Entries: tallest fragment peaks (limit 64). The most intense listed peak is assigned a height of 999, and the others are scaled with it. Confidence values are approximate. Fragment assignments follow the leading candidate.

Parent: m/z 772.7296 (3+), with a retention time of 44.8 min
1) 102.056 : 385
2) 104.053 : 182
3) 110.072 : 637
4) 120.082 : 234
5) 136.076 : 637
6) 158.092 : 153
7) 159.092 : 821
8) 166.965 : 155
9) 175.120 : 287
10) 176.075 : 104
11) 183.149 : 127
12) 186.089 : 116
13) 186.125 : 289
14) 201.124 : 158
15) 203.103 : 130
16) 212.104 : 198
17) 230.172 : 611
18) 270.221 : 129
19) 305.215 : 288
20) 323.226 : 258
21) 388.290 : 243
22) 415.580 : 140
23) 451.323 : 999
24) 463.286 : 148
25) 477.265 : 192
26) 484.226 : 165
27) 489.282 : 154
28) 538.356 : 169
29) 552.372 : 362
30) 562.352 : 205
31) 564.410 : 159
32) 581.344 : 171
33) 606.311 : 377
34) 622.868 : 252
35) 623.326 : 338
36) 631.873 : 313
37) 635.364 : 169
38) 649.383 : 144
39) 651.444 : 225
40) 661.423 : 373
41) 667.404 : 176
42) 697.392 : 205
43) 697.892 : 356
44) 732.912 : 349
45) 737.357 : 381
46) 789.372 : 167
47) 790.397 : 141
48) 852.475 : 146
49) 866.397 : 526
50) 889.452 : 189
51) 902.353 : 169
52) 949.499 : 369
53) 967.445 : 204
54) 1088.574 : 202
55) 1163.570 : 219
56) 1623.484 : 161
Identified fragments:
mz,ion
451.323,y1 +K(tmtpro)
552.372,y2 +T
667.404,y3 +D
852.475,y5 +NA
477.265,b2 +(tmtpro)-GD
606.311,b3 +E
737.357,b4 +M
866.397,b5 +E
967.445,b6 +T
649.383,y3-H2O
1163.570,b8-H2O
102.056,Imm-E
104.053,Imm-M
159.092,Imm-W
305.215,tag ion
Matches: {"(tmtpro)-GDEMETLTWPNADTK(tmtpro)": 0.99}
Modifications: a TMTpro tag on the N-terminus and a TMTpro tag on K15
Chemical formula: C88[13C]14H160N20[15N]4O34S
Bond coverage: 9 of 14
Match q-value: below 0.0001
Source protein: Sodium-dependent phosphate transporter 1 (Slc20a1, Q61609)
Organism: Mus musculus
Observed mass: 2315.167 Da

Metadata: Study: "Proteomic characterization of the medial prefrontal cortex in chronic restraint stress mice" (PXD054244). Organism: Mus musculus. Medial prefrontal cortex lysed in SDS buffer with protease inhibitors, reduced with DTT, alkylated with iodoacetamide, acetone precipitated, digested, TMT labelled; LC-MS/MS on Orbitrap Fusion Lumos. Experimental condition: material: medial prefrontal cortex. Digest: trypsin. Run on Orbitrap Fusion Lumos.